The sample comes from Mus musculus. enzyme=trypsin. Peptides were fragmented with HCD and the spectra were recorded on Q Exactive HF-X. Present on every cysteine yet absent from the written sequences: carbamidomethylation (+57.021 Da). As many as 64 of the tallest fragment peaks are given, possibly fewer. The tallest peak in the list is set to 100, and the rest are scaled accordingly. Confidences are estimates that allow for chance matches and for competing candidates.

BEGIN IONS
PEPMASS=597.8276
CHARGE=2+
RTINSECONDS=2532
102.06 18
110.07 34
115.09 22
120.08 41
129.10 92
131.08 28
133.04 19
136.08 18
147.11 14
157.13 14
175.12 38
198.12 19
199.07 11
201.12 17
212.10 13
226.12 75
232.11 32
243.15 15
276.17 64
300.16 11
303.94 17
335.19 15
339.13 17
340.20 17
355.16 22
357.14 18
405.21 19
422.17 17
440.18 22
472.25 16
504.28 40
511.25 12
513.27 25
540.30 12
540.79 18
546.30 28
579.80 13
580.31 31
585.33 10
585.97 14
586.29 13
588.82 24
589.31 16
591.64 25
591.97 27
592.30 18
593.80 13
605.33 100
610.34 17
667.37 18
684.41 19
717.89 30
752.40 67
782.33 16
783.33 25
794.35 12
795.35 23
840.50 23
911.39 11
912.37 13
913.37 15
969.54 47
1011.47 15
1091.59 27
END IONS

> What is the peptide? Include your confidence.
PQEGVVLHSTK
Probability: 0.99

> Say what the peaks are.
102.06: E immonium, 110.07: H immonium, 129.10: y1-H2O+, 147.11: y1+, 198.12: a2+, 226.12: b2+, 335.19: y3+, 355.16: b3+, 472.25: y4+, 511.25: b5+, 540.30: y10-H2O++, 540.79: y10-NH3++, 684.41: y6+, 840.50: y8+, 969.54: y9+

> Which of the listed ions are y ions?
y1, y3, y4, y6, y8 and y9.